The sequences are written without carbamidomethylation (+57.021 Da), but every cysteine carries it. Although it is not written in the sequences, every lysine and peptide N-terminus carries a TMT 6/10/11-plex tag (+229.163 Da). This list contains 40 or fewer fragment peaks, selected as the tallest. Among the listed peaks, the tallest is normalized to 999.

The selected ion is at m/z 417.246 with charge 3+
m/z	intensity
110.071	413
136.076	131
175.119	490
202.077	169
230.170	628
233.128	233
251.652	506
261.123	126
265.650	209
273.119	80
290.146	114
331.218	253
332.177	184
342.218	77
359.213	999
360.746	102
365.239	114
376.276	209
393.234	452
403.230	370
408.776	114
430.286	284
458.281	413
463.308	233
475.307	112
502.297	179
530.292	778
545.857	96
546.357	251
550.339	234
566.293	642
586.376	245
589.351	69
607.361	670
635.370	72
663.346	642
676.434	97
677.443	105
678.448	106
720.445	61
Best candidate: YHLGSSK
Chance of being right: 0.90
PTMs: only the fixed ones | Share of listed intensity explained: 39% | Cleavages seen: 6 of 6 | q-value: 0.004 | Neutral mass: 1248.716 Da | Residues the ladder does not order: none
Interpreted peaks: {"b2": 530.292, "y4": 607.361, "cleaved tag": 230.170, "b1": 393.234, "immonium H": 110.071, "y3": 550.339, "y2": 463.308, "b2^2+": 265.650, "y1": 376.276, "a2": 502.297, "immonium Y": 136.076, "a1": 365.239, "y4-18": 589.351, "y5": 720.445}

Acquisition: This one is from Chryseobacterium sp. P567. Enzyme used for proteolysis: trypsin. MS instrument: Orbitrap Exploris 480 | fragmentation: HCD.